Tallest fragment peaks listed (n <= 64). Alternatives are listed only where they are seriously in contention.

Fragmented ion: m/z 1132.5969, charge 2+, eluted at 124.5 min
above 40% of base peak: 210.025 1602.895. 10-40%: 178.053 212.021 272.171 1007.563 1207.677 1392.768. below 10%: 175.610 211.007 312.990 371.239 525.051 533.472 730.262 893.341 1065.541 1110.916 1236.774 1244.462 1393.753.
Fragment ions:
ion	m/z
y2+ +PR	272.171
y3+ +V	371.239
y9+	1007.563
y11+ +SL	1207.677
y13+ +GQ	1392.768
y15+ +PI	1602.895
Suggested sequence: LAVC[Carbamidomethyl]SMPIGQSLPSH[Oxidation]SVIVPR
Probability: 0.35
Observed mass: 2263.179 Da

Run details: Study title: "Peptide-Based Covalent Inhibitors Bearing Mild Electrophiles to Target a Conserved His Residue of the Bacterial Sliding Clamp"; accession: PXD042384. Source species: Escherichia coli. For digestion, trypsin was used. Instrument for these spectra: Q Exactive.